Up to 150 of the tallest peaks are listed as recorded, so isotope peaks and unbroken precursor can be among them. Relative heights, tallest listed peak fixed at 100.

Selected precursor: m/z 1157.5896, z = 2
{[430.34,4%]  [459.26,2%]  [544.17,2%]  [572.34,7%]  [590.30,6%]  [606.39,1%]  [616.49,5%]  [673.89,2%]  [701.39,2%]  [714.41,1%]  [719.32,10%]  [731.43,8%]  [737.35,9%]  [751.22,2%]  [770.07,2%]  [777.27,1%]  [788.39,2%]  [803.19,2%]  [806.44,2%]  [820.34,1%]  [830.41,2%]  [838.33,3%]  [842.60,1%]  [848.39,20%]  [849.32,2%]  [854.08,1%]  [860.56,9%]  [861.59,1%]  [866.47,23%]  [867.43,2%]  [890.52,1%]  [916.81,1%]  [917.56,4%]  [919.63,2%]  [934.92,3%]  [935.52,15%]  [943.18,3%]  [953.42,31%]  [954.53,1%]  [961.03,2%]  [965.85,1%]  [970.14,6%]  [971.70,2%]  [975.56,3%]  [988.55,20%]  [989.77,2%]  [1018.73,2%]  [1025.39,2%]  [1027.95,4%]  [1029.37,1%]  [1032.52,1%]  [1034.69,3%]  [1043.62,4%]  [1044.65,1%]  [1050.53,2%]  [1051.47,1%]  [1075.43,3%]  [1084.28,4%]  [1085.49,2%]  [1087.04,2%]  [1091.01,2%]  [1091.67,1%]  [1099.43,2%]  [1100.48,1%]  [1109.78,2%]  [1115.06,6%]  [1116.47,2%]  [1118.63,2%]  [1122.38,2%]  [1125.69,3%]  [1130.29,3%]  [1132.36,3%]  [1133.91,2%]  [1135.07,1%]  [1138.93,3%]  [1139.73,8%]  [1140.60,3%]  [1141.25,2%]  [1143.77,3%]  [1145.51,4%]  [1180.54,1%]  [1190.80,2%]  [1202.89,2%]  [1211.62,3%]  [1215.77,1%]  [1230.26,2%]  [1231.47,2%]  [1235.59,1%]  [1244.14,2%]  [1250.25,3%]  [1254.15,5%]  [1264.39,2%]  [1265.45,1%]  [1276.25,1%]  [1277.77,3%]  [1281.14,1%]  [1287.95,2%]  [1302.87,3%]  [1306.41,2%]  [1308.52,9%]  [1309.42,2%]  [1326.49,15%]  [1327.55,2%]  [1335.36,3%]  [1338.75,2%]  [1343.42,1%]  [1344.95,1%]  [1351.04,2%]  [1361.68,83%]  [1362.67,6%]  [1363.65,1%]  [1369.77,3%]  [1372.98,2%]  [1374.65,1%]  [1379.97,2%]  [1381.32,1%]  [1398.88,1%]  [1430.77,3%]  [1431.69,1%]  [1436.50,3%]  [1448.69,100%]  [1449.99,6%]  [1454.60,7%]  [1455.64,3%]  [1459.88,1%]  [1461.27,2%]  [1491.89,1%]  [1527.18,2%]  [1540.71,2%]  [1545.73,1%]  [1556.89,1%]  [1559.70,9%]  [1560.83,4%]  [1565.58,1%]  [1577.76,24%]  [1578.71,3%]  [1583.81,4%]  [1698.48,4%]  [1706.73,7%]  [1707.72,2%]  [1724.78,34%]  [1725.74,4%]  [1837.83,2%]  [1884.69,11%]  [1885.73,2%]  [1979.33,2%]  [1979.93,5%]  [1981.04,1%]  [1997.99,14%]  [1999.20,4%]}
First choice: DLFTLFESPLYQEDWLGLK
Match confidence: very high
Mods: none; Elemental formula: C111H160N22O32; Monoisotopic mass: 2313.1569 Da; Error: +3.3 ppm; Explained intensity: 70%; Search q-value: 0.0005; Order taken from the database: D1-L2, P9-Y11, G17-K19
Fragment annotation:
430.34	y4
616.49	y5
731.43	y6
860.56	y7
988.55	y8
1361.68	y11
1448.69	y12
1577.76	y13
1724.78	y14
919.63	y15^2+
970.14	y16^2+
1043.62	y17^2+
590.30	b5
737.35	b6
866.47	b7
953.42	b8
1326.49	b11
1454.60	b12
1583.81	b13
1884.69	b15
1997.99	b16
1430.77	y12-18
1559.70	y13-18
1706.73	y14-18
572.34	b5-18
719.32	b6-18
848.39	b7-18
935.52	b8-18
1145.51	b10-18
1308.52	b11-18
1979.93	b16-18
838.33	a7
849.32	b7-18 M+1
861.59	y7 M+1
867.43	b7 M+1
954.53	b8 M+1
1309.42	b11-18 M+1
1327.55	b11 M+1
1362.67	y11 M+1
1455.64	b12 M+1
1578.71	y13 M+1
1725.74	y14 M+1
1885.73	b15 M+1
1981.04	b16-18 M+1

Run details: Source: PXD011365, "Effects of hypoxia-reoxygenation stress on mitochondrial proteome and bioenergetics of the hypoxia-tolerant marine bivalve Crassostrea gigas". The origin of the sample is Magallana gigas. The sample: material: gill mitochondria. Enzymatic digestion was performed using trypsin. Acquired with CID fragmentation. Expect fragment mass errors of up to 0.5 m/z.